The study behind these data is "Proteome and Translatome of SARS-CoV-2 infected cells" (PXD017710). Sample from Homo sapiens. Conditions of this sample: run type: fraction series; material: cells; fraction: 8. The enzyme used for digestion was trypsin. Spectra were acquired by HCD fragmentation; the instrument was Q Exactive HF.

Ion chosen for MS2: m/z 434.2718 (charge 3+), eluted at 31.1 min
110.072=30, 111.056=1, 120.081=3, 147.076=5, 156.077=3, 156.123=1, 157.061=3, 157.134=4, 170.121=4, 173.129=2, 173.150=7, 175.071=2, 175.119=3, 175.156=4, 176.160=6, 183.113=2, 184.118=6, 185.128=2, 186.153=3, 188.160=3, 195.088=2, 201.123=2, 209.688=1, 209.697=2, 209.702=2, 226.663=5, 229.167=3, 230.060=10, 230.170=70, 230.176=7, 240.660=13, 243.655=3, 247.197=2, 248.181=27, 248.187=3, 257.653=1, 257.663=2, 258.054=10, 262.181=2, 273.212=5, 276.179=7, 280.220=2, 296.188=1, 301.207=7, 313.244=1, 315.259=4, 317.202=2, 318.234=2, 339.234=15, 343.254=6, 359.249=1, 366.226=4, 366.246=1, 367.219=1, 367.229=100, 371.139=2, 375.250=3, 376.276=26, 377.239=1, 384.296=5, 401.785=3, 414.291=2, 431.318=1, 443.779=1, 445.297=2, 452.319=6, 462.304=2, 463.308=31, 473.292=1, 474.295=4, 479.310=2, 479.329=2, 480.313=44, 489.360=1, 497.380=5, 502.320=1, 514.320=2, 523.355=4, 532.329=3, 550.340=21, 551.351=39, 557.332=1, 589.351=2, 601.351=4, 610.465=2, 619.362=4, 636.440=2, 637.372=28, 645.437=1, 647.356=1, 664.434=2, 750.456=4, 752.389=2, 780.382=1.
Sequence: (+229.16)-HLALSSSK(+229.16)
Est. probability: 0.99
Elemental formula: C52[13C]8H103N13[15N]2O16; Mass error: +1.5 ppm; Backbone bonds with an ion: 7 of 7; From protein: Protein SPT2 homolog (SPTY2D1, Q68D10); Protein positions: 274-281; Protein's organism: Homo sapiens; Order not shown by the fragments: none
Annotation: 376.276 is y1, 463.308 is y2, 550.340 is y3, 637.372 is y4, 750.456 is y5, 367.229 is b1, 184.118 is b1^2, 480.313 is b2, 240.660 is b2^2, 551.351 is b3, 276.179 is b3^2, 664.434 is b4, 359.249 is y1-NH3, 445.297 is y2-H2O, 532.329 is y3-H2O, 619.362 is y4-H2O, 367.219 is y5-NH3^2, 462.304 is b2-H2O, 339.234 is a1, 452.319 is a2, 523.355 is a3, 636.440 is a4, 147.076 is internal-SS-CO, 157.061 is internal-SS-H2O, 157.134 is internal-LA-CO, 173.129 is internal-LS-CO, 175.071 is internal-SS, 183.113 is internal-LS-H2O, 185.128 is internal-LA, 201.123 is internal-LS, 110.072 is H immonium, 230.170 is intact tag